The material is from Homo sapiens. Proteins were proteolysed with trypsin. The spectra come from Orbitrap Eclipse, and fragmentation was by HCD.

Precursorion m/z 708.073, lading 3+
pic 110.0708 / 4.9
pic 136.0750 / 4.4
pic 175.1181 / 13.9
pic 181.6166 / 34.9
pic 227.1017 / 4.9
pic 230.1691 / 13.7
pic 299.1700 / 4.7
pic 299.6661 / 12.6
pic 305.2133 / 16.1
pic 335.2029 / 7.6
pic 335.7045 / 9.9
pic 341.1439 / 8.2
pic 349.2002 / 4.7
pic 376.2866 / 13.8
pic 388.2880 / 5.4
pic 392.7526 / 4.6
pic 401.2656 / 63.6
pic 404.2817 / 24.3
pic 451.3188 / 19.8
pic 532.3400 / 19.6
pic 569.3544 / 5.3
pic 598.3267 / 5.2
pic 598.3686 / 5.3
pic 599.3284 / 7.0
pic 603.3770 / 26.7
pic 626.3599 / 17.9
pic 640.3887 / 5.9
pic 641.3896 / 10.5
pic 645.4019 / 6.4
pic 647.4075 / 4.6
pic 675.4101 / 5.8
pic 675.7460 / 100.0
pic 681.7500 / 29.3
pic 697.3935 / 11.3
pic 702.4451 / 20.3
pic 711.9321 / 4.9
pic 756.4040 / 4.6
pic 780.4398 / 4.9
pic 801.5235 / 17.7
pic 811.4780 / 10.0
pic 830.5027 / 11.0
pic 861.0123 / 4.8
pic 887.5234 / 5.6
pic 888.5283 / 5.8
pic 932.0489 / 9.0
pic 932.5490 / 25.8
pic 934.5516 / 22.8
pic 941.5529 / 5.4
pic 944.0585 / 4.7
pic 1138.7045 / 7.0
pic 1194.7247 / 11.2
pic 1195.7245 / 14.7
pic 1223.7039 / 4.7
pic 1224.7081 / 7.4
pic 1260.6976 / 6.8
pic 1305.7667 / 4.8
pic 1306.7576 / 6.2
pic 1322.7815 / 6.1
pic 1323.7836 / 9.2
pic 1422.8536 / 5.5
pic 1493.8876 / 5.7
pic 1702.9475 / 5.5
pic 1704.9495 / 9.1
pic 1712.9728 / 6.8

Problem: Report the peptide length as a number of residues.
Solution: Residues: 14.

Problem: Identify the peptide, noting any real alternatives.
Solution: [TMTpro]-VQAVQGPLGS[Phospho]PPK[TMTpro]R (confidence 99%)

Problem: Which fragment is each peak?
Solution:
y1 175.1181
internal QAV 299.1700
tag ion 305.2133
a1 376.2866
y4-17^2 392.7526
y4^2 401.2656
b1 404.2817
b2 532.3400
y8-98^2 569.3544
b3 603.3770
precursor-98^3 675.4101
b4 702.4451
y4 801.5235
b5 830.5027
b6 887.5234
b6 iso1 888.5283
y9-98 1194.7247
y9-98 iso1 1195.7245
b10-98 1223.7039
y10-98 1322.7815
y10-98 iso1 1323.7836